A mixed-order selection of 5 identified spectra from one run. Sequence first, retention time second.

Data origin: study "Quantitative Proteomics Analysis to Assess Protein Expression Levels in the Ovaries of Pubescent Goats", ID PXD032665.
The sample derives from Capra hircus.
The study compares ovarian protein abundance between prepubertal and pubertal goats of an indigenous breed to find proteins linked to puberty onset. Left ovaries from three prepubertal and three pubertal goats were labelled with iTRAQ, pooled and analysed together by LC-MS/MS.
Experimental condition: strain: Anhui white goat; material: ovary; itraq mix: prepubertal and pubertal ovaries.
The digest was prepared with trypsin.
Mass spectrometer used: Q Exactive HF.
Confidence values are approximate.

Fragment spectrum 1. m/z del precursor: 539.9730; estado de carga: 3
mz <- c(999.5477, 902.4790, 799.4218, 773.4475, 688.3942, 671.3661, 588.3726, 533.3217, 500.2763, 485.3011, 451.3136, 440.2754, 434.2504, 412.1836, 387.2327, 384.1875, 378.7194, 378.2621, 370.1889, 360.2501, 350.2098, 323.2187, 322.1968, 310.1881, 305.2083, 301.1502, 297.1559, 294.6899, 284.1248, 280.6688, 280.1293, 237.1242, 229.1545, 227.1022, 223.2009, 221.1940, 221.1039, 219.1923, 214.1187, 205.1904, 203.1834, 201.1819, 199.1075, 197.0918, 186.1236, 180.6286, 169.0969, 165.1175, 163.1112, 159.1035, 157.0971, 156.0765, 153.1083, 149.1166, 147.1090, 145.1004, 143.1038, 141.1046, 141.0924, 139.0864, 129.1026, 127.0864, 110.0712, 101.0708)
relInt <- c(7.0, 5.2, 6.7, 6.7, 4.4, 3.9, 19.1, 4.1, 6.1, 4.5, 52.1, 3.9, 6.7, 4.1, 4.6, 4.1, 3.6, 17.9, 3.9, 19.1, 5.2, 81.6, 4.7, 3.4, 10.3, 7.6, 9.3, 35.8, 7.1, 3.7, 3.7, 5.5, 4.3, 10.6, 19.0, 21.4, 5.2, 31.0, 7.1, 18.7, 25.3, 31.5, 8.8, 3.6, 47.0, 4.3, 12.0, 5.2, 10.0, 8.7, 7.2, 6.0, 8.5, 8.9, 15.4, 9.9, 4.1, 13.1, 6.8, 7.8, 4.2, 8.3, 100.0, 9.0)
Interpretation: [+304.2054]-NVTPEGQHK[+304.2054]
Conf.: very likely, 95%
Fragment annotation:
451.3136 → y1
588.3726 → y2
294.6899 → y2²⁺
773.4475 → y4
387.2327 → y4²⁺
999.5477 → y6
500.2763 → y6²⁺
902.4790 → b6
350.2098 → y3-NH3²⁺
378.7194 → y4-NH3²⁺
101.0708 → immonium Q
110.0712 → immonium H
305.2083 → cleaved tag
Recorded at 28.6 min

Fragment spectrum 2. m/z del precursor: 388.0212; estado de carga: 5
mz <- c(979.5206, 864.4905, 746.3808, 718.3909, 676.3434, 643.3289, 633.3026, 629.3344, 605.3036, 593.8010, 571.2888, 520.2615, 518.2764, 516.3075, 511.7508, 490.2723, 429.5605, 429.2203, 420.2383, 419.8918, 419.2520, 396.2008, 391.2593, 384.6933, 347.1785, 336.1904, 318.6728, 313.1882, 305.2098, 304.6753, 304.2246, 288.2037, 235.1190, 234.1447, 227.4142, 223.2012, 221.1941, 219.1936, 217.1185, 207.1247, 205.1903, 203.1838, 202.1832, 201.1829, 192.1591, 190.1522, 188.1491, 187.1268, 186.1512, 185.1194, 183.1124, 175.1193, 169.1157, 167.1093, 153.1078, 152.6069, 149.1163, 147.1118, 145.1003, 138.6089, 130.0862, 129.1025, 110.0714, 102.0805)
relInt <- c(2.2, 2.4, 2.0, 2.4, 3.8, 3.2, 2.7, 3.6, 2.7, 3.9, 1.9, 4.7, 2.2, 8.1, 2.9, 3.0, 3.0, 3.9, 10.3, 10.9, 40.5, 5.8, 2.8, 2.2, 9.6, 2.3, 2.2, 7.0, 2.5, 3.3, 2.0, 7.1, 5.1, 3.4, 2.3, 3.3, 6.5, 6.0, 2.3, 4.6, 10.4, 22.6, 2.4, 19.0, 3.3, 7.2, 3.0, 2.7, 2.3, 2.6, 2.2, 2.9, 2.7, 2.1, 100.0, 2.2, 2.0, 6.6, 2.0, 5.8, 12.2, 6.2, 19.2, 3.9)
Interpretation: [+304.2054]-NPHN[+0.9840]DRFVLSK[+304.2054]
Conf.: very likely, 85%
Fragment annotation:
419.2520 → b1
516.3075 → b2
384.6933 → b4²⁺
520.2615 → b6²⁺
347.1785 → b6³⁺
593.8010 → b7²⁺
396.2008 → b7³⁺
643.3289 → b8²⁺
429.2203 → b8³⁺
318.6728 → b3-NH3²⁺
511.7508 → b6-NH3²⁺
391.2593 → a1
110.0714 → immonium H
305.2098 → cleaved tag
Recorded at 31.5 min

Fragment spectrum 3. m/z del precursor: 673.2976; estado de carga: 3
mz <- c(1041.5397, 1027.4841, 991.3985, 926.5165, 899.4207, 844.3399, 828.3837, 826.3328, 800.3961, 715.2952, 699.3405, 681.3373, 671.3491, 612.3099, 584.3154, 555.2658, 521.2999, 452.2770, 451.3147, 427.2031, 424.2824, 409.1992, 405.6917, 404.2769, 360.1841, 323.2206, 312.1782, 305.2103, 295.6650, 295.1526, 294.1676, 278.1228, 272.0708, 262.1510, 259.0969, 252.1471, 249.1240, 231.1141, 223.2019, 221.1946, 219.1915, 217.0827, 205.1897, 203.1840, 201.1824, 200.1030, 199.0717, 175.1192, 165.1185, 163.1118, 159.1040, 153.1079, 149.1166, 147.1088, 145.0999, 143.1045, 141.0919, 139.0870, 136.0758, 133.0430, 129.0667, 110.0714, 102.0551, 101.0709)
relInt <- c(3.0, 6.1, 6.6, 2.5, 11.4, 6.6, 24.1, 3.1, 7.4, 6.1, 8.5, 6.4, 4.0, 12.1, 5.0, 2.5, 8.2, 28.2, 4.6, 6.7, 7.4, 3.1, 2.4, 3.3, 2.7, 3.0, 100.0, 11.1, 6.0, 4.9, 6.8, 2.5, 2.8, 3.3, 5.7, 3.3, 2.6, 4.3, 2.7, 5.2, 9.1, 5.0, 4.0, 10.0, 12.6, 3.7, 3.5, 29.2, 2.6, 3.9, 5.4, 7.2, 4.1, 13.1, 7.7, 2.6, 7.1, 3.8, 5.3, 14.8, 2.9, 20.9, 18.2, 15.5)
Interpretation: [+304.2054]-FC[+57.0215]SEAQFEC[+57.0215]QN[+0.9840]HR
Conf.: near certain, 99%
Fragment annotation:
175.1192 → y1
312.1782 → y2
427.2031 → y3
555.2658 → y4
715.2952 → y5
844.3399 → y6
991.3985 → y7
452.2770 → b1
612.3099 → b2
699.3405 → b3
828.3837 → b4
899.4207 → b5
1027.4841 → b6
294.1676 → y2-H2O
295.1526 → y2-NH3
826.3328 → y6-H2O
681.3373 → b3-H2O
424.2824 → a1
584.3154 → a2
671.3491 → a3
199.0717 → internal SE-H2O
200.1030 → internal AQ
217.0827 → internal SE
101.0709 → immonium Q
102.0551 → immonium E
110.0714 → immonium H
133.0430 → immonium C(cam)
305.2103 → cleaved tag
Recorded at 32.0 min

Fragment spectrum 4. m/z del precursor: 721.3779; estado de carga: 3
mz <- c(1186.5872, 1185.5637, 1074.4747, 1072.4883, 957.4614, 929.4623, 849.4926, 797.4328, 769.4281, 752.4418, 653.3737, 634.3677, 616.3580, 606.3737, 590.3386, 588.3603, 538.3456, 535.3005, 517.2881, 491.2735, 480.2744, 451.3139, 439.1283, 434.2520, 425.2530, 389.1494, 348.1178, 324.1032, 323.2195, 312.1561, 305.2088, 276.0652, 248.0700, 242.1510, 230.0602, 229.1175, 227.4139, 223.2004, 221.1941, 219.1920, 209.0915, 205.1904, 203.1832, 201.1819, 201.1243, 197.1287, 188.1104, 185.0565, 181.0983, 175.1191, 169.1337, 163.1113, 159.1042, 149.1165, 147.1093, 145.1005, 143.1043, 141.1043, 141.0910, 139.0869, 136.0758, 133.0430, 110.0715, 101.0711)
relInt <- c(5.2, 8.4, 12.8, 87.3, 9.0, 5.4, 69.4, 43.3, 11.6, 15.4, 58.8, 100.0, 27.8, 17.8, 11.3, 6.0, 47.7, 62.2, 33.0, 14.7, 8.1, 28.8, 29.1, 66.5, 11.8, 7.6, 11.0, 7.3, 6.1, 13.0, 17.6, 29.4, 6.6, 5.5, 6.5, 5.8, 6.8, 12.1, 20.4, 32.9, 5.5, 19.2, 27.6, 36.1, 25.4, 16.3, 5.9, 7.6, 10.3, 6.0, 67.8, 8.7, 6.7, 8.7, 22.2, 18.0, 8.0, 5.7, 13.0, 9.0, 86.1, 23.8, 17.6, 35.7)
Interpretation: [+304.2054]-ETVYC[+57.0215]DLQPVDSK[+304.2054]
Conf.: near certain, 99%
Fragment annotation:
451.3139 → y1
538.3456 → y2
653.3737 → y3
752.4418 → y4
849.4926 → y5
425.2530 → y5²⁺
434.2520 → b1
535.3005 → b2
634.3677 → b3
797.4328 → b4
957.4614 → b5
1072.4883 → b6
1185.5637 → b7
480.2744 → y6-H2O²⁺
517.2881 → b2-H2O
616.3580 → b3-H2O
606.3737 → a3
929.4623 → a5
169.1337 → internal PV-CO
197.1287 → internal PV
201.1243 → internal TV
229.1175 → internal DL
242.1510 → internal LQ
248.0700 → internal C[+57.0215]D-CO
276.0652 → internal C[+57.0215]D
312.1561 → internal PVD
389.1494 → internal C[+57.0215]DL
439.1283 → internal YC[+57.0215]D
101.0711 → immonium Q
133.0430 → immonium C(cam)
136.0758 → immonium Y
305.2088 → cleaved tag
Recorded at 38.6 min

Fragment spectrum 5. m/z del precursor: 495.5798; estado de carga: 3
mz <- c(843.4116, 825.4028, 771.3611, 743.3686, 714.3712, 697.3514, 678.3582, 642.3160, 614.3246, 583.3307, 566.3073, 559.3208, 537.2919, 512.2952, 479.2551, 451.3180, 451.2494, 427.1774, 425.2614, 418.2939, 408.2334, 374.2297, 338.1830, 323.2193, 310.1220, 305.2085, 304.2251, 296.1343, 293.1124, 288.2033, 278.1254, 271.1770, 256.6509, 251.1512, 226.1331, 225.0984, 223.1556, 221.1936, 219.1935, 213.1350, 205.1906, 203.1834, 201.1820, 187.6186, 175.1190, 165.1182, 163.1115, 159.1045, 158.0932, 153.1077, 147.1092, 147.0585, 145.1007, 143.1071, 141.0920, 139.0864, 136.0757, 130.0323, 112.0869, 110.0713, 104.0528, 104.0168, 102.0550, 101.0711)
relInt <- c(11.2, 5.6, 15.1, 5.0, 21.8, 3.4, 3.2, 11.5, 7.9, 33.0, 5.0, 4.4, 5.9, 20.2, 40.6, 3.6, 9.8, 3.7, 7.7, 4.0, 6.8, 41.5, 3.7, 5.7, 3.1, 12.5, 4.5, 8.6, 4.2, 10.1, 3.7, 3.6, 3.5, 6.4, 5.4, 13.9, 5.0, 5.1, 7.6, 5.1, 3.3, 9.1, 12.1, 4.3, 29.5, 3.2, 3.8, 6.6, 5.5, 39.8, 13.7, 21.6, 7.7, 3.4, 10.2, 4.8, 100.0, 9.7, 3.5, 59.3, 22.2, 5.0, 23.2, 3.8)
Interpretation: [+304.2054]-C[+71.0371]YEMASHLR
Conf.: very likely, 90%
Fragment annotation:
175.1190 → y1
288.2033 → y2
425.2614 → y3
213.1350 → y3²⁺
512.2952 → y4
256.6509 → y4²⁺
583.3307 → y5
714.3712 → y6
843.4116 → y7
479.2551 → b1
642.3160 → b2
771.3611 → b3
158.0932 → y1-NH3
271.1770 → y2-NH3
408.2334 → y3-NH3
566.3073 → y5-NH3
697.3514 → y6-NH3
825.4028 → y7-H2O
614.3246 → a2
743.3686 → a3
223.1556 → internal HL-CO
225.0984 → internal SH
251.1512 → internal HL
278.1254 → internal ASH-H2O
293.1124 → internal YE
296.1343 → internal ASH
338.1830 → internal SHL
427.1774 → internal MASH
102.0550 → immonium E
104.0528 → immonium M
110.0713 → immonium H
112.0869 → immonium R-NH3
136.0757 → immonium Y
Recorded at 30.8 min